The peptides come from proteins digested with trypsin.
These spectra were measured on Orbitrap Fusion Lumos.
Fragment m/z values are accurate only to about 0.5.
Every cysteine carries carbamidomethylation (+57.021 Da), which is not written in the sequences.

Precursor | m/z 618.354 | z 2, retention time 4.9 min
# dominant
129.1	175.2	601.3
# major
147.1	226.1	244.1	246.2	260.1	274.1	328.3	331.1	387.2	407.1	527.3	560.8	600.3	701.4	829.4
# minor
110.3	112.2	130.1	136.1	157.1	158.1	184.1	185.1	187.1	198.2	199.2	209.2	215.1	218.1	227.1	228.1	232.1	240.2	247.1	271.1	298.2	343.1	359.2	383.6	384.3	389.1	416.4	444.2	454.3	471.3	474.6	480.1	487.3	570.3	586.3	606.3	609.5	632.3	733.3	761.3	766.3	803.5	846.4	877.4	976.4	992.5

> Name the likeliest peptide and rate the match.
DKYKDVQVLK [0.99]

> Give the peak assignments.
y1-H2O	129.1
imm(Y)	136.1
y1	147.1
b2-H2O	226.1
b2	244.1
y2	260.1
y3	359.2
b3-H2O	389.1
b3	407.1
y4	487.3
y9 2+	560.8
y5	586.3
precursor-H2O 2+	609.5
b5-H2O	632.3
y6	701.4
y7	829.4
b7	877.4
b8	976.4
y8	992.5

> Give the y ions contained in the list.
y1, y2, y3, y4, y5, y6, y7, y8 and y9.